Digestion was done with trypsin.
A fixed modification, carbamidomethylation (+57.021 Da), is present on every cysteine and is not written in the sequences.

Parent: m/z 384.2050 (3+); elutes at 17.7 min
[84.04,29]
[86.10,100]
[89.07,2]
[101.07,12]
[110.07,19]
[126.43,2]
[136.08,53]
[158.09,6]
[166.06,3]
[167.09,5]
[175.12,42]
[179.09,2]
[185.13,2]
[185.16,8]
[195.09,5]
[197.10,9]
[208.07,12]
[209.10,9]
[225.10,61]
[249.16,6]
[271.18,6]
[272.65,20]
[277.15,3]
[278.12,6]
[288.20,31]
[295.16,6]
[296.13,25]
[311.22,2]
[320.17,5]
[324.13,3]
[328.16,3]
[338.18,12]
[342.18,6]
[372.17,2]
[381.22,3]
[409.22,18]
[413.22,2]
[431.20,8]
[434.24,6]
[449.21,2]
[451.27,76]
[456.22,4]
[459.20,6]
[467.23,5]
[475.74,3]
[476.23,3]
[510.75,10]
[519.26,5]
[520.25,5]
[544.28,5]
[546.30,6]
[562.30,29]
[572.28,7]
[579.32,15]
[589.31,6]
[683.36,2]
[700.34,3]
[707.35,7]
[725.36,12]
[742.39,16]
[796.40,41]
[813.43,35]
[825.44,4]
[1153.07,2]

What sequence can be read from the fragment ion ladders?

With a charge of 3+, the precursor at m/z 384.2050 amounts to 1149.593 Da as a neutral molecule.

From the C-terminus, the y series, with water plus one proton (19.018) as its origin:
y1 175.12: +156.10 = R
y2 288.20: +113.08 = L/I
y3 451.27: +163.07 = Y
y4 579.32: +128.05 = Q
y5 742.39: +163.07 = Y
y6 813.43: +71.04 = A
Remainder from the last y ion to MH+: 337.17 = an open gap

Here is the b series, read from the N-terminus and starting from a proton (1.007):
b(n) 338.18: +337.17 = an open gap
b(n) 409.22: +71.04 = A
b(n) 572.28: +163.06 = Y
b(n) 700.34: +128.06 = Q
Subtracting water and the last b ion from MH+: 432.25 = an open gap

Reading, N- to C-terminus: {337.17}AYQYLR (unresolved stretches are given as masses). Each L may be isoleucine.

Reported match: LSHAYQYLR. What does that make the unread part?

Gap 337.17 -> LSH (337.175)
Total: 1149.593 Da calculated, 1149.593 Da from the precursor.

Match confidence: firm, 99%
Fragment matches:
| m/z | ion |
|---|---|
| 84.04 | immonium Q-17 |
| 86.10 | immonium L/I |
| 101.07 | immonium Q |
| 110.07 | immonium H |
| 136.08 | immonium Y |
| 158.09 | y_1-17 |
| 175.12 | y_1 |
| 197.10 | internal-SH-28 |
| 209.10 | internal-HA |
| 225.10 | internal-SH |
| 249.16 | internal-YL-28 |
| 271.18 | y_2-17 |
| 277.15 | internal-YL |
| 278.12 | internal-SHA-18 |
| 288.20 | y_2 |
| 296.13 | internal-SHA |
| 320.17 | b_3-18 |
| 338.18 | b_3 |
| 372.17 | internal-HAY |
| 381.22 | a_4 |
| 409.22 | b_4 |
| 434.24 | y_3-17 |
| 451.27 | y_3 |
| 467.23 | y_7-17^2 |
| 475.74 | y_7^2 |
| 510.75 | y_8-17^2 |
| 519.26 | y_8^2 |
| 544.28 | a_5 |
| 562.30 | y_4-17 |
| 572.28 | b_5 |
| 579.32 | y_4 |
| 700.34 | b_6 |
| 725.36 | y_5-17 |
| 742.39 | y_5 |
| 796.40 | y_6-17 |
| 813.43 | y_6 |